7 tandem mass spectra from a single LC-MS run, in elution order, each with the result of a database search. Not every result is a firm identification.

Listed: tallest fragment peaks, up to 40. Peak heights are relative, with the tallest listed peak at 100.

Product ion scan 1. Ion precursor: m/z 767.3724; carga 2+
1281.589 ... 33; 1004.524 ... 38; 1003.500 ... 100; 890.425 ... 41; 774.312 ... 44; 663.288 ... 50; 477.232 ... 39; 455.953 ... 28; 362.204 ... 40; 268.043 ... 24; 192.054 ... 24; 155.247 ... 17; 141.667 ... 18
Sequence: GADSTVLVQGEN[Deamidated]GTGK
Est. probability: 0.90
Modified residues: deamidation on N12 | Chemical formula: C62H104N18O27 | Monoisotopic mass: 1532.7318 Da | Precursor error: -1.0 ppm | Cleavages seen: 5 of 15
Fragment ions: 362.204 -> y4, 477.232 -> y5, 663.288 -> y7, 890.425 -> y9, 1003.500 -> y10

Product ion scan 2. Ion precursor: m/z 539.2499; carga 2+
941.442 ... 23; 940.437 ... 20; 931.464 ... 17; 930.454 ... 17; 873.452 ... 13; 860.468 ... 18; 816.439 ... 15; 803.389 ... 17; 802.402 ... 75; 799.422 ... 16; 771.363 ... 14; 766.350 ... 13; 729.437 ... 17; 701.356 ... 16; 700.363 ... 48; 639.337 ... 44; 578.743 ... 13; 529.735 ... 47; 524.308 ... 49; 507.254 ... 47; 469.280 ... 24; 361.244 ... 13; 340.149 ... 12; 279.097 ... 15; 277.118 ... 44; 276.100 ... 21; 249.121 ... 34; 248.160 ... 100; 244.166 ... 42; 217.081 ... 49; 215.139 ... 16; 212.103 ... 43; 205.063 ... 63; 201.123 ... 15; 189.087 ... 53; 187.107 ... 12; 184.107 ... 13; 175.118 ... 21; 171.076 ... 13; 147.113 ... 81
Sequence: M[Oxidation]GAYDYLTK
Est. probability: 0.99
Modified residues: oxidation on M1 | Chemical formula: C48H72N10O16S | Monoisotopic mass: 1076.4848 Da | Precursor error: +0.4 ppm | Cleavages seen: 8 of 8
Fragment ions: 147.113 -> y1, 205.063 -> b2, 212.103 -> b3-CH4SO, 248.160 -> y2, 276.100 -> b3, 361.244 -> y3, 507.254 -> prec-CH4SO++, 524.308 -> y4, 639.337 -> y5, 802.402 -> y6, 930.454 -> y8, 931.464 -> y8 isotope

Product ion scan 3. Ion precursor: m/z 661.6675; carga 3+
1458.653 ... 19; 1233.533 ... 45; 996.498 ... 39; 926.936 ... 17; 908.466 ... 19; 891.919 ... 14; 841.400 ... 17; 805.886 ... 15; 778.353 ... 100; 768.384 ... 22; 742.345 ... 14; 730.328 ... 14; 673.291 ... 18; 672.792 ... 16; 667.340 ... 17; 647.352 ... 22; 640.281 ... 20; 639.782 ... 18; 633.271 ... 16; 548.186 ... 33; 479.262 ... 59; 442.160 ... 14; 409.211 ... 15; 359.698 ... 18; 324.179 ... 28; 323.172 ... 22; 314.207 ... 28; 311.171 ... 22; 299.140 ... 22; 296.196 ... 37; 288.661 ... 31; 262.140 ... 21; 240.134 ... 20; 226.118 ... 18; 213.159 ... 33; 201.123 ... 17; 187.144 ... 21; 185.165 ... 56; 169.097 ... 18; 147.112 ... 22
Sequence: LVTLPPQPWEHYENMK isolated at M+1
Est. probability: 0.90
Modified residues: none | Chemical formula: C92H136N22O25S | Monoisotopic mass: 1980.9768 Da | Cleavages seen: 6 of 15 | From protein: Haloacid dehalogenase (B9G79_17295, A0A1Z3NCN5) | Protein positions: 56-71 | Species: Bdellovibrio bacteriovorus
Fragment ions: 147.112 -> y1, 185.165 -> a2, 213.159 -> b2, 296.196 -> b3-H2O, 314.207 -> b3, 323.172 -> internal PPQ, 672.792 -> y10-NH3++, 673.291 -> y10-NH3++ isotope, 778.353 -> y12++, 1233.533 -> y9, 1458.653 -> y11

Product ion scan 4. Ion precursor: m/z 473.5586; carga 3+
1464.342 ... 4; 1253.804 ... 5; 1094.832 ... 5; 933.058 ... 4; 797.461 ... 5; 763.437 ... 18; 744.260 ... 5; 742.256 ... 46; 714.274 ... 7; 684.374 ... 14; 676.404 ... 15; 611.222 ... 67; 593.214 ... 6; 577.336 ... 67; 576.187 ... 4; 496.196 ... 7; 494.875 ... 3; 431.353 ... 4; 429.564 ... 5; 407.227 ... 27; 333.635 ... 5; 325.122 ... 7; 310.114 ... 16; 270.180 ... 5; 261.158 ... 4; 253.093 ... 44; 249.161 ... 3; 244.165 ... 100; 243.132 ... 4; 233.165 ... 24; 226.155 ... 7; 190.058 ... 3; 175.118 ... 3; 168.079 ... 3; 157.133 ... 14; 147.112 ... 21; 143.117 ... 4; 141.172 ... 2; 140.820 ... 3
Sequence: DHGWDMVGLYPK isolated at M+1
Est. probability: 0.99
Modified residues: none | Chemical formula: C65H92N16O18S | Monoisotopic mass: 1416.6496 Da | Cleavages seen: 9 of 11 | From protein: CoA-binding domain-containing protein (Bd3659, Q6MH94) | Protein positions: 40-51 | Species: Bdellovibrio bacteriovorus
Fragment ions: 147.112 -> y1, 226.155 -> y2-H2O, 244.165 -> y2, 253.093 -> b2, 270.180 -> internal VGL, 310.114 -> b3, 407.227 -> y3, 496.196 -> b4, 577.336 -> y5, 593.214 -> b5-H2O, 611.222 -> b5, 676.404 -> y6, 742.256 -> b6

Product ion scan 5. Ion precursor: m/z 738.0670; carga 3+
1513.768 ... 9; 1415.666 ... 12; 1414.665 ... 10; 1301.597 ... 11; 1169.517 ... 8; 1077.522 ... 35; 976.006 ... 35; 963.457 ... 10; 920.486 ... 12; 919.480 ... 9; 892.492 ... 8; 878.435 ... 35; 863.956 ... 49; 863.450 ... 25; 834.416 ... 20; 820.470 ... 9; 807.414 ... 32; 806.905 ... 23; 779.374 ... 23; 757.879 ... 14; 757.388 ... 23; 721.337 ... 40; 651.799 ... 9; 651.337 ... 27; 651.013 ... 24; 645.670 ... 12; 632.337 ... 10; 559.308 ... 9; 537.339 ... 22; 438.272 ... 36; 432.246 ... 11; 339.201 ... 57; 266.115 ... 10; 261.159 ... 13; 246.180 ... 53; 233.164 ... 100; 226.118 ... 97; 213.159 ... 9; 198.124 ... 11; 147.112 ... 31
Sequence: FIPQLVVLSHNELSSDADVK isolated at M+1
Est. probability: 0.90
Modified residues: none | Chemical formula: C99H159N25O32 | Monoisotopic mass: 2210.1583 Da | Cleavages seen: 13 of 19 | From protein: Flagellar biosynthesis protein FlhA (flhA, Q6MI51) | Protein positions: 669-688 | Species: Bdellovibrio bacteriovorus
Fragment ions: 147.112 -> y1, 198.124 -> internal PQ-CO, 213.159 -> internal LV, 226.118 -> internal PQ, 233.164 -> a2, 246.180 -> y2, 261.159 -> b2, 339.201 -> internal IPQ, 432.246 -> y4, 438.272 -> internal PQLV, 537.339 -> internal PQLVV, 721.337 -> y7, 757.388 -> y14++, 806.905 -> y15++, 807.414 -> y15++ isotope, 834.416 -> y8, 863.450 -> y16++, 863.956 -> y16++ isotope, 963.457 -> y9, 976.006 -> y18++, 1077.522 -> y10, 1301.597 -> y12, 1414.665 -> y13, 1415.666 -> y13 isotope, 1513.768 -> y14

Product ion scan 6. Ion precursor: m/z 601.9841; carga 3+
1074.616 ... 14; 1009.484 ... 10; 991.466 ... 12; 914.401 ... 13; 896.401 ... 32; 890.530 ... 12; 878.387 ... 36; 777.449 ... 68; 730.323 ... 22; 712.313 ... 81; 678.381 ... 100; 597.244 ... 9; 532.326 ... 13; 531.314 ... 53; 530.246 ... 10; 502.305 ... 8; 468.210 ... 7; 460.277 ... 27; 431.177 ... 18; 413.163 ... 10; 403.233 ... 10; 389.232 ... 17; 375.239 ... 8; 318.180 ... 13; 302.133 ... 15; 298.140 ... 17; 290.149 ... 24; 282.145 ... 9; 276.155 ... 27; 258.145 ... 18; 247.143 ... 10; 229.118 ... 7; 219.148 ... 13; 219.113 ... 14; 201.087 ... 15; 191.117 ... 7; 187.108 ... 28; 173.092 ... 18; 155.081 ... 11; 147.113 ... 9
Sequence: EAVEK[Carboxymethyl]DPSIVFAAIEK
Est. probability: 0.70
Fragment ions: 147.113 -> y1, 173.092 -> a2, 191.117 -> internal FA-CO, 201.087 -> b2, 219.113 -> internal FA, 219.148 -> internal VF-CO, 229.118 -> internal VE, 247.143 -> internal VF, 258.145 -> y2-H2O, 276.155 -> y2, 282.145 -> b3-H2O, 290.149 -> internal FAA, 302.133 -> internal K[Carboxymethyl]D, 318.180 -> internal VFA, 389.232 -> y7++, 403.233 -> internal FAAI, 413.163 -> internal EK[Carboxymethyl]D-H2O, 431.177 -> internal EK[Carboxymethyl]D, 460.277 -> y4, 530.246 -> internal VEK[Carboxymethyl]D, 531.314 -> y5, 678.381 -> y6, 712.313 -> b6-H2O, 730.323 -> b6, 777.449 -> y7, 890.530 -> y8, 896.401 -> b8-H2O, 914.401 -> b8, 1009.484 -> b9-H2O, 1074.616 -> y10

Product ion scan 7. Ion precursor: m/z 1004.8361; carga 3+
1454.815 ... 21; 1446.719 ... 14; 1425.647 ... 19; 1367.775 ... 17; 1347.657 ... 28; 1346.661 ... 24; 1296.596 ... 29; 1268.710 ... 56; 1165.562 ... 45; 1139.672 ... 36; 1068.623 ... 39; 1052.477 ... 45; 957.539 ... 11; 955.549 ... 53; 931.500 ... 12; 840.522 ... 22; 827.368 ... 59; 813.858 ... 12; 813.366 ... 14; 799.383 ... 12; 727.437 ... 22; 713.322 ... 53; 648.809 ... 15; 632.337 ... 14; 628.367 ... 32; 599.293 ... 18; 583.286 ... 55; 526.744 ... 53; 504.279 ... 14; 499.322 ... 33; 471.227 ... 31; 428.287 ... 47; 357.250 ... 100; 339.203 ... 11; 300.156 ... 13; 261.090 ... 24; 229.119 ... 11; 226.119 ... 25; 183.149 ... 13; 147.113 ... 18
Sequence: LGEHFENPQLMEMSVEALDLVEAAPLK isolated at M+2
Est. probability: 0.99
Modified residues: none | Chemical formula: C133H212N32O43S2 | Monoisotopic mass: 3009.4827 Da | Cleavages seen: 20 of 26 | From protein: Fe3+-siderophores ABC transporter protein (B9G79_07290, A0A1Z3N7E0) | Protein positions: 118-144 | Species: Bdellovibrio bacteriovorus
Fragment ions: 147.113 -> y1, 226.119 -> internal PQ, 229.119 -> internal VE, 261.090 -> internal ME, 300.156 -> b3, 339.203 -> internal PQL, 357.250 -> y3, 428.287 -> y4, 499.322 -> y5, 526.744 -> b9++, 583.286 -> b10++, 628.367 -> y6, 648.809 -> b11++, 713.322 -> b6, 727.437 -> y7, 813.366 -> b14-H2O++, 813.858 -> b14-NH3++, 827.368 -> b7, 840.522 -> y8, 955.549 -> y9, 1052.477 -> b9, 1068.623 -> y10, 1139.672 -> y11, 1165.562 -> b10, 1268.710 -> y12, 1296.596 -> b11, 1347.657 -> y24-NH3++, 1367.775 -> y13, 1425.647 -> b12, 1454.815 -> y14

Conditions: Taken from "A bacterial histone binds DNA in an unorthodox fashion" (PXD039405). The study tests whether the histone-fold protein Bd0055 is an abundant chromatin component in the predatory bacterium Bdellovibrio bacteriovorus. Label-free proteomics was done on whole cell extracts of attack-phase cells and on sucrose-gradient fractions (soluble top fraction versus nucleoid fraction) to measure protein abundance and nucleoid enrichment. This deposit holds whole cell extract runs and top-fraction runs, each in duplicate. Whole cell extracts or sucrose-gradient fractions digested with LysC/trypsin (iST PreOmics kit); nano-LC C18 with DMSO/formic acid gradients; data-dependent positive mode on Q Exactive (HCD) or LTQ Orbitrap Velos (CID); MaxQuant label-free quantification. Recorded for this sample: organism: Bdellovibrio bacteriovorus; material: cells; extract: whole cell extract; method: Q Exactive, HCD, 120 min gradient. Digestion: trypsin. The experiment used HCD for fragmentation.